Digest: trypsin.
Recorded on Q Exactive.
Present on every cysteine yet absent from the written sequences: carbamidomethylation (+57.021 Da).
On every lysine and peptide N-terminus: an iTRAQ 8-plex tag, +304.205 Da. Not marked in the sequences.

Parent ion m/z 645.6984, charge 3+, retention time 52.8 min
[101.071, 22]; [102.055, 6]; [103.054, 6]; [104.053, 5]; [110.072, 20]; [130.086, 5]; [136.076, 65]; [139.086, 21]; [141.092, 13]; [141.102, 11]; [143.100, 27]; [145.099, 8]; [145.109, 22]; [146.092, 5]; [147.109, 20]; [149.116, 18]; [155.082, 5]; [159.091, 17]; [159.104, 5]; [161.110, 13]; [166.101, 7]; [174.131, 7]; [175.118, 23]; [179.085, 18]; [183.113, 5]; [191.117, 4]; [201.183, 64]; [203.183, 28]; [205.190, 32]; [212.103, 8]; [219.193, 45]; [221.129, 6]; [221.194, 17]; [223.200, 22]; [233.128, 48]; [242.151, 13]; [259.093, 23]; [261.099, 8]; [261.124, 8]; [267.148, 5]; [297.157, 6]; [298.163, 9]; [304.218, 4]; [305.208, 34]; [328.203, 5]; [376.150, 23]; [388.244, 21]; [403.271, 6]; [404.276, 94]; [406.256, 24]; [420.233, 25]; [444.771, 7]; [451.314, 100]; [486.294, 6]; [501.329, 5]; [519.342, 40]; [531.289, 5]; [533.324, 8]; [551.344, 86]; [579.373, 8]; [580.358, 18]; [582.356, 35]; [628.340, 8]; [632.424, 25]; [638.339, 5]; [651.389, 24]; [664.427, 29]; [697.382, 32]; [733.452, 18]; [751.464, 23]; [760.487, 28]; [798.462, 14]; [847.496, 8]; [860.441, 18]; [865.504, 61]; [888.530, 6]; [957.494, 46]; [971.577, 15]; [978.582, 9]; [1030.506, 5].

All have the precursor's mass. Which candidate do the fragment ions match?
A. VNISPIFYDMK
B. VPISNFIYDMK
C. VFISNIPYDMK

C
The number of matched b and y ions is 5 for A, 6 for B and 11 for C.

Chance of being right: 99%
Assignments: 104.053 -> imm M, 136.076 -> imm Y, 305.208 -> cleaved tag, 376.150 -> internal PYD, 404.276 -> b1, 451.314 -> y1, 551.344 -> b2, 582.356 -> y2, 664.427 -> b3, 697.382 -> y3, 733.452 -> b4-H2O, 751.464 -> b4, 847.496 -> b5-H2O, 860.441 -> y4, 865.504 -> b5, 957.494 -> y5, 978.582 -> b6